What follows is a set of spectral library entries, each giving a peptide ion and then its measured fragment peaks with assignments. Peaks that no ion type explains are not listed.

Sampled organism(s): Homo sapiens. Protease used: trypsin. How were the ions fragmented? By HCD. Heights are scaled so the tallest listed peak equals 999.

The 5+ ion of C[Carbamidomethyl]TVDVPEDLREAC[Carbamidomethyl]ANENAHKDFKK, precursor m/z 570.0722
234.090	98	a2
244.074	60	b2-H2O
262.086	187	b2
342.130	92	internal PED
343.142	113	b3-H2O
361.153	106	b3
401.731	57	y6++
422.277	146	y3
458.173	153	b4-H2O
476.181	999	b4
494.271	63	y8++
537.302	73	y4
547.253	157	a5
557.238	155	b5-H2O
575.249	352	b5
606.629	60	y15+++
615.813	105	y10++
644.322	261	y16+++
651.328	91	y11++
665.399	59	y5
682.666	440	y17+++
725.680	478	y18+++
758.031	500	y19+++
758.365	848	y19+++ M+1
Assignment confidence: firm, 99%

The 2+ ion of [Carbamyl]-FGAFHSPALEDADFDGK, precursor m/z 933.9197
120.081	642	Imm-F
129.102	365	y1-H2O
130.086	272	y1-NH3
147.113	300	y1
169.097	186	internal PA
186.123	166	y2-H2O
187.107	101	y2-NH3
191.081	115	b1
204.134	999	y2
225.098	510	internal HS
235.108	87	internal DF-CO
245.076	73	internal ED
248.103	715	b2
256.128	138	internal SPA
257.139	125	internal FH-CO
263.103	105	internal DF
276.134	224	internal GAF
282.182	69	internal PAL
285.134	233	internal FH
291.145	75	a3
301.150	122	y3-H2O
319.140	517	b3
319.160	480	y3
369.214	96	internal SPAL
372.166	73	internal FHS
411.223	147	internal PALE
413.193	120	internal GAFH
431.139	69	internal EDAD
466.230	384	y4
526.252	164	internal PALED
575.274	135	a5
581.255	292	y5
603.269	283	b5
652.293	377	y6
662.307	160	a6
690.299	234	b6
692.311	179	b13-H2O++
767.321	325	y7
858.385	150	b8
896.363	206	y8
971.477	95	b9
1009.452	148	y9
1080.481	75	y10
1159.521	112	y11-H2O
1160.529	126	y11-H2O M+1
1177.533	725	y11
1264.580	304	y12
1265.577	310	y12 M+1
Assignment confidence: firm, 99%